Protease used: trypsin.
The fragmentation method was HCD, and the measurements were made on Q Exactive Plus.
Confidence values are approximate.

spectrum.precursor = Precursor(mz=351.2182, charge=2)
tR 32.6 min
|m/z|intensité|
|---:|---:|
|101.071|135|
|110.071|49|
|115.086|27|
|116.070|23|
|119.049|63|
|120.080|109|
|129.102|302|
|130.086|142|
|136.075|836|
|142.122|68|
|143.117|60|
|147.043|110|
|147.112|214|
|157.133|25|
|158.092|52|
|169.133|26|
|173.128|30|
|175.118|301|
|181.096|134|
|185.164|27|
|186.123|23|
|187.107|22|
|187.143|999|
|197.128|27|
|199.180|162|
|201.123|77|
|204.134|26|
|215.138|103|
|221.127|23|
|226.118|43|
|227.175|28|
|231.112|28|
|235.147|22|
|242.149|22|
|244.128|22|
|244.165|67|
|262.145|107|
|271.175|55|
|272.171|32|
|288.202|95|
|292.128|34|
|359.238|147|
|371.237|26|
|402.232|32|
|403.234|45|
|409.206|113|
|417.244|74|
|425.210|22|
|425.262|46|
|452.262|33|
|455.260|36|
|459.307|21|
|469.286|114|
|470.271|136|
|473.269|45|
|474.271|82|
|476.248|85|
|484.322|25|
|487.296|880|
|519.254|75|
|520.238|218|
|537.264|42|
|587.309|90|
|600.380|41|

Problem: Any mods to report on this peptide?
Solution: No reportable modification.

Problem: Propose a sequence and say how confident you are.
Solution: TLGAAIR, 0.98

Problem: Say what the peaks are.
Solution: 158.092 (y1-NH3) | 175.118 (y1) | 187.143 (a2) | 197.128 (b2-H2O) | 215.138 (b2) | 242.149 (int LGA) | 244.165 (a3) | 271.175 (y2-NH3) | 288.202 (y2) | 359.238 (y3) | 470.271 (y5-NH3) | 487.296 (y5) | 600.380 (y6)

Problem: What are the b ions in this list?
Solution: b2.

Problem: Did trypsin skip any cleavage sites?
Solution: Missed sites: 0.

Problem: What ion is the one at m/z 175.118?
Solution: The ion y1 gives the peak at m/z 175.118; it corresponds to the last residue (R), charge 1+.

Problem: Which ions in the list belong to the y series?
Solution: y1, y2, y3, y5 and y6.